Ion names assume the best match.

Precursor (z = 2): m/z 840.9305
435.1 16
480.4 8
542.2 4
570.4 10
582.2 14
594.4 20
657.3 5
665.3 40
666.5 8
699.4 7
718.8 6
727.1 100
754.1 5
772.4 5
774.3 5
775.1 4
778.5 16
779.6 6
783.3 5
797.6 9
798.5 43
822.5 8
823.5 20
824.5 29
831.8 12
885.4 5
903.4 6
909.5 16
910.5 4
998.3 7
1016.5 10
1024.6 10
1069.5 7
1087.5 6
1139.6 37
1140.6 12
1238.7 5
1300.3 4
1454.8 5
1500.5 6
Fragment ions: 480.4 (y4) | 594.4 (y5 +N) | 665.3 (y6 +A) | 778.5 (y7 +L) | 909.5 (y8 +M) | 1024.6 (y9 +D) | 1139.6 (y10 +D) | 570.4 (y10²⁺) | 1238.7 (y11 +V) | 1454.8 (y13 +DT) | 542.2 (b5) | 657.3 (b6 +D) | 772.4 (b7 +D) | 903.4 (b8 +M) | 1016.5 (b9 +L) | 1087.5 (b10 +A) | 718.8 (y13-H2O²⁺) | 885.4 (b8-H2O) | 1069.5 (b10-H2O) | 831.8 (prec-H2O²⁺) | 666.5 (y6+i) | 779.6 (y7+i) | 910.5 (y8+i) | 1140.6 (y10+i)
Interpretation: LLDTVDDMLANDIAR[+6.0201] 99%
Precursor mass error: -1.9 ppm
Share of listed intensity explained: 48%
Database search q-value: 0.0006
Source protein: EH domain-containing protein 1 (Ehd1, Q9WVK4)
Species: Mus musculus
Order not fixed by the main ion series: D3-T4, D12-R15

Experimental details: The sample derives from Mus musculus. Recorded for this sample: strain: TtT/GF; material: cultured cells; silac mix: vehicle (light) and SB431542 TGFβ receptor I inhibitor (heavy); fraction: fraction 1. Digestion of the proteins employed trypsin. Instrument for these spectra: LTQ Orbitrap. The fragment scans are low resolution (about ±0.5 m/z).